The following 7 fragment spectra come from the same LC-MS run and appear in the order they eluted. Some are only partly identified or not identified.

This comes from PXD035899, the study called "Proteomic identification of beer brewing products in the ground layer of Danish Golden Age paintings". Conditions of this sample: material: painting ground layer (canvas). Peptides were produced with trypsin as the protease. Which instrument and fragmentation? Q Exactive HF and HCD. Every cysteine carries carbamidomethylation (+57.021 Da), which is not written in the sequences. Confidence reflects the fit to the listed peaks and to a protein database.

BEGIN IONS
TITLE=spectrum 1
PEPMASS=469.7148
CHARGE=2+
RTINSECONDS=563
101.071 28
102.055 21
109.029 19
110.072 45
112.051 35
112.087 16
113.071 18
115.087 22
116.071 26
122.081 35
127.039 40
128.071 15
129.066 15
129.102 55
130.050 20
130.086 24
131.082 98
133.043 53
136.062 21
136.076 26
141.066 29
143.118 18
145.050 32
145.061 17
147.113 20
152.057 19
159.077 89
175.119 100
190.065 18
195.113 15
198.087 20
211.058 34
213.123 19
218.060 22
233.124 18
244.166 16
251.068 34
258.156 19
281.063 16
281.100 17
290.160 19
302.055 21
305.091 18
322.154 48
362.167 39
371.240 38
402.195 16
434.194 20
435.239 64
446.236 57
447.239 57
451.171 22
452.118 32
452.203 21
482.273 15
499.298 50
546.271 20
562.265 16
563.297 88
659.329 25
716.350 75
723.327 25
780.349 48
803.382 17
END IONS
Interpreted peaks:
mz,ion
175.119,y1
322.154,y2
435.239,y3
563.297,y4
723.327,y5
362.167,y5++
780.349,y6
434.194,y7++
159.077,b2
258.156,y2-CH4SO
371.240,y3-CH4SO
499.298,y4-CH4SO
546.271,y4-NH3
659.329,y5-CH4SO
716.350,y6-CH4SO
803.382,y7-CH4SO
402.195,y7-CH4SO++
141.066,b2-H2O
198.087,b3-H2O
131.082,a2
305.091,internal SGC
101.071,imm. Q
112.087,imm. R-NH3
133.043,imm. C(cam)
Possible identities:
  ASGCQLM[Oxidation]R (98%)
Modifications: oxidation on M7 | Error: +4.3 ppm | Cleavages seen: 7 of 7 | Neutral mass: 937.415 Da

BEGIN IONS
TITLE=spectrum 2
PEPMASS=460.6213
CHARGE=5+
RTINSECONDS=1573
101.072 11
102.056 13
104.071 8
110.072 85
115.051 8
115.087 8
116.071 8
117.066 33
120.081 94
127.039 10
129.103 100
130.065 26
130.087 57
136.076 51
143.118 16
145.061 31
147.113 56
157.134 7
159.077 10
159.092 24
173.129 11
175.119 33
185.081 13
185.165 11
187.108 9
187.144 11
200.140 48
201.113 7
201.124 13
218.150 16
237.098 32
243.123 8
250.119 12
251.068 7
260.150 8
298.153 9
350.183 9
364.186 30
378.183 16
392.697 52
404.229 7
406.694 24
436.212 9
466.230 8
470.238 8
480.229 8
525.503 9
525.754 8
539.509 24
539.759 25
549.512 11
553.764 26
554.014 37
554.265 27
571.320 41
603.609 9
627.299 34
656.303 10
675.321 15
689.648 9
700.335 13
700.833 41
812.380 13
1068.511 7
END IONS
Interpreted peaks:
mz,ion
147.113,y1
218.150,y2
404.229,y3
470.238,y7++
1068.511,y8
627.299,y10++
700.833,y11++
145.061,b2
129.103,y1-H2O
130.087,y1-NH3
200.140,y2-H2O
201.124,y2-NH3
525.754,y8-H2O++
117.066,a2
101.072,imm. Q
102.056,imm. E
110.072,imm. H
120.081,imm. F
136.076,imm. Y
159.092,imm. W
Possible identities:
  SGGSGRPYHFGQESYREWAK (90%)
Modifications: none | Error: +5.9 ppm | Cleavages seen: 8 of 19 | Neutral mass: 2298.070 Da

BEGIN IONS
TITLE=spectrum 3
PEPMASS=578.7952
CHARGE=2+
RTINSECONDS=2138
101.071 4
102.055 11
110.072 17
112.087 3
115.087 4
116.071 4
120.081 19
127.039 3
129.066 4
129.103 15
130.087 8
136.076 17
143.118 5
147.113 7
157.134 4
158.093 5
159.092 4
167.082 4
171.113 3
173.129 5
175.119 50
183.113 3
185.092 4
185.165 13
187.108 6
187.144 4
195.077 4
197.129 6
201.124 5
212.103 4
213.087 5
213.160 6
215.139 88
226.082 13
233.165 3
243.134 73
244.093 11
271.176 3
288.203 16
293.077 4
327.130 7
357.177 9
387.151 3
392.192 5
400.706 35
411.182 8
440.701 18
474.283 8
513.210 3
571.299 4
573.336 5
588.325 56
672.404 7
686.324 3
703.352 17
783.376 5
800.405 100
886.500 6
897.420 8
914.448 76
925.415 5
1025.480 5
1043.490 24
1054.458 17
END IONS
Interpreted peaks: no assignments
Possible identities: no peptide assigned
Neutral mass: 1155.576 Da

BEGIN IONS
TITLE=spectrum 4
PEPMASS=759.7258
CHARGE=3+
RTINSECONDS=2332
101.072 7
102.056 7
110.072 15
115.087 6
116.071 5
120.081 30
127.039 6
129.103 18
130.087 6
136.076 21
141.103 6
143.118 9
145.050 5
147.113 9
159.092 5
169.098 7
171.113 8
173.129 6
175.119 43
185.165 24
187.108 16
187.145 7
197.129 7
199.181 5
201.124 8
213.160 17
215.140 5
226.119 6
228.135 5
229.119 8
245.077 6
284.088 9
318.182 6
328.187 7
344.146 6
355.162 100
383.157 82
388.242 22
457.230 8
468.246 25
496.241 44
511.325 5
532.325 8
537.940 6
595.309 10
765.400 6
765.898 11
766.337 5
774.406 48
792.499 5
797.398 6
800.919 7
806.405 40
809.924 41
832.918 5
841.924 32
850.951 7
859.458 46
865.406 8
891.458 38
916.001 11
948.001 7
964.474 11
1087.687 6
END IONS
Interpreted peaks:
mz,ion
175.119,y1
388.242,y3
806.405,y15++
841.924,y16++
948.001,y18++
284.088,b3
383.157,b4
496.241,b5
595.309,b6
891.458,b10
774.406,y15-CH4SO++
797.398,y15-H2O++
809.924,y16-CH4SO++
832.918,y16-H2O++
916.001,y18-CH4SO++
355.162,a4
468.246,a5
226.119,internal PAG
328.187,internal DVI
101.072,imm. Q
110.072,imm. H
Possible identities:
  [Gln->pyro-Glu]-QGDVIVAPAGSIM[Oxidation]HLANTDGRR (85%)
  another sequence or form (15%)
Modifications: cyclisation to pyroglutamate on the N-terminus and oxidation on M13 | Error: +9.8 ppm | Cleavages seen: 8 of 21 | Neutral mass: 2276.156 Da

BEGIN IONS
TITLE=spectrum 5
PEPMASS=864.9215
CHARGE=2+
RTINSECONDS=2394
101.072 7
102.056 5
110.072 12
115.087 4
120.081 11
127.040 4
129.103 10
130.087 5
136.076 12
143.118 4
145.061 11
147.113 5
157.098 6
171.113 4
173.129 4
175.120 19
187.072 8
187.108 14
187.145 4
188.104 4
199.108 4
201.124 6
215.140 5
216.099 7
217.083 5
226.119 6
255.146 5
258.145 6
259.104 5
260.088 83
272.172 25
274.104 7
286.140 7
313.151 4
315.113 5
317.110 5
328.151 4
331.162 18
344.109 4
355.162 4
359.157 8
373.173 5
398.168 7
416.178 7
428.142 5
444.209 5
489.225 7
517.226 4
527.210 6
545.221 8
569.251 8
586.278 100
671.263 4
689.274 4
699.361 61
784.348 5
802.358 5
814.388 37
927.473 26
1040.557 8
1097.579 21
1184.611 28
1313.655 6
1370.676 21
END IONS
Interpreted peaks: no assignments
Possible identities: no reliable match
Neutral mass: 1727.828 Da

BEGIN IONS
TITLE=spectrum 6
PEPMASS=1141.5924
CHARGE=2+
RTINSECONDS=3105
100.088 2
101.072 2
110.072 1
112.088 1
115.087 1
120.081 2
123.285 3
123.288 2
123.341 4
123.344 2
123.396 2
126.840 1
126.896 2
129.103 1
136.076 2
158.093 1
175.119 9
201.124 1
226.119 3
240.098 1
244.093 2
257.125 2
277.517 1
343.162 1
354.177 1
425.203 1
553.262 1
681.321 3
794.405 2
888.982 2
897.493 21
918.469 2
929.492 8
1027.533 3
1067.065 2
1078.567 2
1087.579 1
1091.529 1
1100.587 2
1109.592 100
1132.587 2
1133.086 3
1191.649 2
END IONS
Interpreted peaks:
mz,ion
175.119,y1
1091.529,y9
929.492,y16++
425.203,b4
553.262,b5
681.321,b6
794.405,b7
1078.567,b10
1191.649,b11
158.093,y1-NH3
897.493,y16-CH4SO++
1027.533,y18-H2O++
1109.592,precursor-CH4SO++
1132.587,precursor-H2O++
1133.086,precursor-NH3++
101.072,imm. Q
112.088,imm. R-NH3
Possible identities:
  [Gln->pyro-Glu]-QVVDQQLAGRLPWSTGLQM[Oxidation]R (90%)
Modifications: cyclisation to pyroglutamate on the N-terminus and oxidation on M19 | Error: +2.9 ppm | Cleavages seen: 7 of 19 | Neutral mass: 2281.170 Da

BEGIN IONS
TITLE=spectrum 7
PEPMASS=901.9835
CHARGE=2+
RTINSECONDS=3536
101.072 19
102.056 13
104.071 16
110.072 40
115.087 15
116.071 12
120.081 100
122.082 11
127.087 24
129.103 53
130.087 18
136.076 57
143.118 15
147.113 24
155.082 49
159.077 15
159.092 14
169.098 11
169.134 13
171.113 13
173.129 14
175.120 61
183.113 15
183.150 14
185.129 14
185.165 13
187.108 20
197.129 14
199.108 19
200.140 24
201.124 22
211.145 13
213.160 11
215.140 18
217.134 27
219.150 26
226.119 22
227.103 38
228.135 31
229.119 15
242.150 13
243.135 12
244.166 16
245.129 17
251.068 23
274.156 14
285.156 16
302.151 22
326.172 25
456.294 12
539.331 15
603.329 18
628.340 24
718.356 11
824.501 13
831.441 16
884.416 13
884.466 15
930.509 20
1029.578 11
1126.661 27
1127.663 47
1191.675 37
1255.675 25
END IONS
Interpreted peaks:
mz,ion
175.120,y1
456.294,y4
603.329,y5
718.356,y6
831.441,y7
930.509,y8
1029.578,y9
1255.675,y11
628.340,y11++
539.331,y5-CH4SO
1191.675,y11-CH4SO
219.150,a2
302.151,internal GPF
326.172,internal PEV
102.056,imm. E
120.081,imm. F
Possible identities:
  FVGPFPEVVLDM[Oxidation]PALR (98%)
Modifications: oxidation on M12 | Error: +4.9 ppm | Cleavages seen: 8 of 15 | Neutral mass: 1801.952 Da